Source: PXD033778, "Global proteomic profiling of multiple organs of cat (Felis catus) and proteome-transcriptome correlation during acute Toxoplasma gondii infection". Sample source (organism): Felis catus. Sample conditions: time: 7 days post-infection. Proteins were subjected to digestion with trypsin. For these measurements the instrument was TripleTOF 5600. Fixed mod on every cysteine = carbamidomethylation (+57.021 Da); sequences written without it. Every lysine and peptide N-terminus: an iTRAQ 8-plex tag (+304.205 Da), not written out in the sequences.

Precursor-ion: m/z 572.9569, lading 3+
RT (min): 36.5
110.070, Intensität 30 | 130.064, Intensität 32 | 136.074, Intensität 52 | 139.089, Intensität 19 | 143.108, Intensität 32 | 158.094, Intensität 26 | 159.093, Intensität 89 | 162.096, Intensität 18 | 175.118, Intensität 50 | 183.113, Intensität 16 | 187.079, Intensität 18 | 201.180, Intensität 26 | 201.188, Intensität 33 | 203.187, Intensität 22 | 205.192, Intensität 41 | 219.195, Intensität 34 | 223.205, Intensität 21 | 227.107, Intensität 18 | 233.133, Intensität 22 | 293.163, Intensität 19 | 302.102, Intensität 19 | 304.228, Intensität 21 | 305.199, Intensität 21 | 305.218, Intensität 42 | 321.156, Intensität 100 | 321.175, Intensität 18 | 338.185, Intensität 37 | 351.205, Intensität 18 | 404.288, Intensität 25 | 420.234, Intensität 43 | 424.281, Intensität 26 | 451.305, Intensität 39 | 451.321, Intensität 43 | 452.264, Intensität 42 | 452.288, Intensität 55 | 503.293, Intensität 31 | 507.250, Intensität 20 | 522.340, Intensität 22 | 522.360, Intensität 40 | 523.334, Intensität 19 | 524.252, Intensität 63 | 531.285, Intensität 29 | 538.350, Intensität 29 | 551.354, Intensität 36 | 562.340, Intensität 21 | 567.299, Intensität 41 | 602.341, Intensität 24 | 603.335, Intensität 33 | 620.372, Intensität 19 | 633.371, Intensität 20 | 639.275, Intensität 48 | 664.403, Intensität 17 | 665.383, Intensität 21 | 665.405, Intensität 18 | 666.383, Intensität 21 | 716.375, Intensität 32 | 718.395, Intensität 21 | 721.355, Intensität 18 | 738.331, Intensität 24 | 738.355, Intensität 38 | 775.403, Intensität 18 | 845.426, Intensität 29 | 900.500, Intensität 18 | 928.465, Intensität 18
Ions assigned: y2-17 = 321.16 | imm(W) = 159.09 | y4 = 524.25 | b1 = 452.29 | imm(Y) = 136.07 | y1 = 175.12 | y5 = 639.28 | y2 = 338.19 | b2 = 551.35 | y1-17 = 158.09 | a1 = 424.28 | y6 = 738.33 | b3 = 665.38 | int DGE = 302.10
Ranked matches:
- FVNWQVDGEYR, probability 99%
PTMs: only the fixed ones; Calculated monoisotopic mass: 1715.8574 Da; Intensity explained: 33%; Backbone bonds with an ion: 8 of 10; From protein: Translocase of outer mitochondrial membrane 40 (TOMM40, A0ABI7Y5E2); Taxon: Felis catus; Observed mass: 1715.849 Da; Stretches of unproven order: W4-Q5, G8-E9